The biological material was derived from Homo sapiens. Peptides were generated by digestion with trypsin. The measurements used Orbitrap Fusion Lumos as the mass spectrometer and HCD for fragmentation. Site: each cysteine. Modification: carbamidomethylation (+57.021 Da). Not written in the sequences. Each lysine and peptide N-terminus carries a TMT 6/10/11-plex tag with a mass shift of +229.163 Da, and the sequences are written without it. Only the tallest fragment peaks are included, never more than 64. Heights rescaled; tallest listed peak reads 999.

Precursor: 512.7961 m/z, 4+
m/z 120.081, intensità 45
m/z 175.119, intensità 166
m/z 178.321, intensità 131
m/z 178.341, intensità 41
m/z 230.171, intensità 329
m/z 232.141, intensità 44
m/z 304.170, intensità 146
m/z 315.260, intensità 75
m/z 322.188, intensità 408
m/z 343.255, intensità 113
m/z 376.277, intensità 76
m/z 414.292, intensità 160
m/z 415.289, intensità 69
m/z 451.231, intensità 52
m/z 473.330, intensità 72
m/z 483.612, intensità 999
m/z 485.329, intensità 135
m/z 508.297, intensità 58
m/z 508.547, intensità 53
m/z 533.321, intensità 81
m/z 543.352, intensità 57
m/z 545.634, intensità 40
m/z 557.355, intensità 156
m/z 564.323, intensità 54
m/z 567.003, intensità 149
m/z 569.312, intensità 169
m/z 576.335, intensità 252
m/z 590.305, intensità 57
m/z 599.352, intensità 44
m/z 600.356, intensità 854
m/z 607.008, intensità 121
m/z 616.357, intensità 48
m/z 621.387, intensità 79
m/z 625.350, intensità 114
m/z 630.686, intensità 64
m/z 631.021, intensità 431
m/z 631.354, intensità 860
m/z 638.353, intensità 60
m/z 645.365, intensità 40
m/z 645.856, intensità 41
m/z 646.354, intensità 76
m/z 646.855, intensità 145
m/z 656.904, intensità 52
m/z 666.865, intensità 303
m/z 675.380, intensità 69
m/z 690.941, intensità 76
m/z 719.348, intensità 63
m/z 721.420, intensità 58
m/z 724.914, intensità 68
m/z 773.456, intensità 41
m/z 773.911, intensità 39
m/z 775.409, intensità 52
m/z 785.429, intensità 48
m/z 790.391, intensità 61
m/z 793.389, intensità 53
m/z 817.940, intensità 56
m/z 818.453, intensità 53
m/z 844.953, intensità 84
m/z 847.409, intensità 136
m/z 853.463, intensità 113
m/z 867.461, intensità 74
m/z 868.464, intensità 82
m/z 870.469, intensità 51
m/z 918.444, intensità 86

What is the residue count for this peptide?
15 residues in total.

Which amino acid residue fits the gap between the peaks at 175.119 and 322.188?
Difference 147.069, in line with phenylalanine (F) (residue mass 147.068).

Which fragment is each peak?
m/z 483.612: y11+++
m/z 600.356: b4
m/z 322.188: y2
m/z 230.171: cleaved tag
m/z 666.865: y10-NH3++
m/z 576.335: b13+++
m/z 569.312: y14+++
m/z 175.119: y1
m/z 414.292: b2
m/z 557.355: b7++
m/z 304.170: y4++
m/z 847.409: y7-NH3
m/z 485.329: b3
m/z 853.463: y14++
m/z 343.255: b1
m/z 918.444: y8-NH3
m/z 844.953: y14-NH3++
m/z 533.321: b12+++
m/z 621.387: b9++
m/z 315.260: a1
m/z 415.289: internal GK
m/z 675.380: y10++
m/z 724.914: y11++
m/z 719.348: y5-NH3
m/z 790.391: y6-NH3
m/z 638.353: y9-NH3++
m/z 508.297: p-H2O++++
m/z 721.420: b11++
m/z 590.305: y4-NH3
m/z 817.940: y13++
m/z 508.547: p-H2O++++ iso1
m/z 451.231: y3
m/z 656.904: b10++
m/z 120.081: imm. F
m/z 545.634: y13+++
m/z 773.911: y12-NH3++

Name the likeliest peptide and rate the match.
LAADVGKAGAEREFR
Reliability: 99%
Runners-up: none in contention

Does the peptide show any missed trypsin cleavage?
Missed after K7 and R12; count 2.

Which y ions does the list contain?
y1, y2, y3, y4, y10, y11, y13 and y14.

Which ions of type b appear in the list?
b1, b2, b3, b4, b7, b9, b10, b11, b12 and b13.

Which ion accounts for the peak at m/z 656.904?
m/z 656.904 = b10++; the first 10 residues (LAADVGKAGA), charge 2+.